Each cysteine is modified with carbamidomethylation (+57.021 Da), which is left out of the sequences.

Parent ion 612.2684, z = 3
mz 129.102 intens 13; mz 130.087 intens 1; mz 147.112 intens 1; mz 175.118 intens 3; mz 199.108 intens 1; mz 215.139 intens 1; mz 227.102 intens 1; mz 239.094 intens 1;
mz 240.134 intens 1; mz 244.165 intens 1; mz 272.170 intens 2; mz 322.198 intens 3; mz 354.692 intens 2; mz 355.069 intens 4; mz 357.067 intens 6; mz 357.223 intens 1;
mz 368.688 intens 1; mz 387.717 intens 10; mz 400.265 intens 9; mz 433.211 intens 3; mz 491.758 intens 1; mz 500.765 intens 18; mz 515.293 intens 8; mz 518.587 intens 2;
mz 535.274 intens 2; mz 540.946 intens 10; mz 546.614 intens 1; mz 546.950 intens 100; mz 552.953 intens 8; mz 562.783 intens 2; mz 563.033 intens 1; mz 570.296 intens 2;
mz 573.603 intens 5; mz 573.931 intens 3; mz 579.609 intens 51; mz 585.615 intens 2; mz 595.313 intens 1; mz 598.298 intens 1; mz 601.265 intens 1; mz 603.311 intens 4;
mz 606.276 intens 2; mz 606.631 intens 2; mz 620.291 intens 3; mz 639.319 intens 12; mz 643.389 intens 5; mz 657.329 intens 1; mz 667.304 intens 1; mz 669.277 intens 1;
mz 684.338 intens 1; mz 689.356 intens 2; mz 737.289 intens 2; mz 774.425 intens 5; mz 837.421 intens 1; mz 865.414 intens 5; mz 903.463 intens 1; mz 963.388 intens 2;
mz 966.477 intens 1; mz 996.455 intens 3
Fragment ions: 175.12 y1; 272.17 y2; 400.27 y3; 515.29 y4; 643.39 y5; 322.20 y5++; 774.43 y6; 387.72 y6++; 903.46 y7; 500.77 y8++; 357.22 b3; 491.76 y8-H2O++; 535.27 y9-H3PO4++; 570.30 b6-H3PO4; 737.29 b7-H3PO4; 963.39 b9-H3PO4; 669.28 b12-H3PO4++; 579.61 p-H3PO4+++; 601.27 int. PEMKD
ID: LSRS[Phospho]GSS[Phospho]PEMKDKPR
Probability correct: 0.45
Other candidates: LSRSGS[Phospho]S[Phospho]PEMKDKPR, 0.45; LS[Phospho]RSGSS[Phospho]PEMKDKPR, 0.10
The peaks do not settle the modification site.
Protein: Serine/arginine repetitive matrix protein 2 (Srrm2, Q8BTI8)
Measured neutral mass: 1833.783 Da

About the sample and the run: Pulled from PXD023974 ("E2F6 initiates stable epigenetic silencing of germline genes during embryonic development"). Sample source (organism): Mus musculus. Experimental condition: strain: E14TG2a embryonic stem cells; material: nuclear extract; genotype: 3xHA-E2F6 expressing; treatment: anti-HA immunoprecipitation. Source instrument: Q Exactive Plus.